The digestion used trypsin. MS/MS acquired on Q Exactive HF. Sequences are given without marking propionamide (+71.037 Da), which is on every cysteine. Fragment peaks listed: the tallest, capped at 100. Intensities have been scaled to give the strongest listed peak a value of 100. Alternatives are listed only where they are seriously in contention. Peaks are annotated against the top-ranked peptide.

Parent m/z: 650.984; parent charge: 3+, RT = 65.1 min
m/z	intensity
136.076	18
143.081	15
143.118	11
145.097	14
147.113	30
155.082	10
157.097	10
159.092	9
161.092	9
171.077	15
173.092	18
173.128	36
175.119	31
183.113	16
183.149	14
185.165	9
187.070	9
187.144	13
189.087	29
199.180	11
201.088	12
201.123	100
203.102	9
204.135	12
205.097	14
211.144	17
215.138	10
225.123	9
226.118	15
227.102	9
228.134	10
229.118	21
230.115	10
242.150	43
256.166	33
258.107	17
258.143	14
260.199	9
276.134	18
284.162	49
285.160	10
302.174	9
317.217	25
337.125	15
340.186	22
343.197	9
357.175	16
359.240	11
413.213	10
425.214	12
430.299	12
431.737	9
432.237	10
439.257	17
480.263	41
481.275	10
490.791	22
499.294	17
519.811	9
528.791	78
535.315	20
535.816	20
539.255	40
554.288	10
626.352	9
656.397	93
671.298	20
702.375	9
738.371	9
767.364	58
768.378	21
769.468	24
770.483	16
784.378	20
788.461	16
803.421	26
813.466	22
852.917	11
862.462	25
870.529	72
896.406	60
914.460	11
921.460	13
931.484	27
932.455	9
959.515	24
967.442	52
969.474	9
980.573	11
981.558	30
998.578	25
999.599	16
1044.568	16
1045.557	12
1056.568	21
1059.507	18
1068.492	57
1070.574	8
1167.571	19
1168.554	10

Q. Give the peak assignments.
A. 175.119 y1+ +R, 425.214 y3+ +SY, 539.255 y4+ +N, 767.364 y6+ +DL, 896.406 y7+ +E, 967.442 y8+ +A, 1068.492 y9+ +T, 1167.571 y10+ +V, 229.118 b2+ +DI, 357.175 b3+ +Q, 671.298 b7+, 784.378 b8+ +I, 852.917 y16-H2O++, 201.123 a2+, 228.134 internal-GGI, 258.107 internal-EAG, 136.076 imm. Y

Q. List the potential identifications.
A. DIQEAGGIVTAEDLNSYR, 0.99
Probably mixed in: STLQTLPEIVAK [z=2] - 147.113 y1+, 189.087 b2+, 317.217 y3+, 430.299 y4+, 656.397 y6+, 870.529 y8+, 998.578 y9+